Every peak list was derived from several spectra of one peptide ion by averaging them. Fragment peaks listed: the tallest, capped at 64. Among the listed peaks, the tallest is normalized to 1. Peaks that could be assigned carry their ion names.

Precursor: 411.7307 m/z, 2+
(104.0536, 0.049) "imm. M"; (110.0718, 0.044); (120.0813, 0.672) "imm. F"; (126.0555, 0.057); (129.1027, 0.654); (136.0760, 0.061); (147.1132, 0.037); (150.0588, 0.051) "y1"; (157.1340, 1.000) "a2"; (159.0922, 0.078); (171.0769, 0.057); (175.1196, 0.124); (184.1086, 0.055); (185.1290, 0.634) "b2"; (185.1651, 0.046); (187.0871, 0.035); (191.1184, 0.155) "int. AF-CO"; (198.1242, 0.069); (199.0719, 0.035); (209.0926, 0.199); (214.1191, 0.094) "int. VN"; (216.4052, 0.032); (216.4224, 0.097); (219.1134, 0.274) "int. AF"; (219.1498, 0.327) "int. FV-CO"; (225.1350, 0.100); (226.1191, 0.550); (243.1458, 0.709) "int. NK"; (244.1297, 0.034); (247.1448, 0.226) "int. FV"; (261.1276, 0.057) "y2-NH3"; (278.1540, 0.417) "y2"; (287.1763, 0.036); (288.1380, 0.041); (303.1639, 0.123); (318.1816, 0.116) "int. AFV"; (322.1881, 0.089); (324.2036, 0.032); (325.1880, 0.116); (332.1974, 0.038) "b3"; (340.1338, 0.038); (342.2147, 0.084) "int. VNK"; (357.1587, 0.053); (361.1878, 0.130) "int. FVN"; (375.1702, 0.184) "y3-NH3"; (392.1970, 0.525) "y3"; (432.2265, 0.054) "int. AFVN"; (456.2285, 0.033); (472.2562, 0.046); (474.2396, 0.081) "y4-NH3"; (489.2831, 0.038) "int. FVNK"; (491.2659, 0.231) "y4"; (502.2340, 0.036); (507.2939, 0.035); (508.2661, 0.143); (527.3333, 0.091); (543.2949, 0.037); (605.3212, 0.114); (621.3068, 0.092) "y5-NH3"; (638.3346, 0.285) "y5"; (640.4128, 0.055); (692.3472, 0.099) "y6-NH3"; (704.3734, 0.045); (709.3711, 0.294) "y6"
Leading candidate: IAFVNKM (high, 99%)
Elemental formula: C38H63N9O9S
Monoisotopic mass: 821.4469 Da
Intensity explained: 66%
Bonds covered: 6 of 6
Protein match: Elongation factor G (fusA, P0A6M8)
Residues: 138-144

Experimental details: The sample analysed here came from Escherichia coli. Precursor fragmentation: HCD.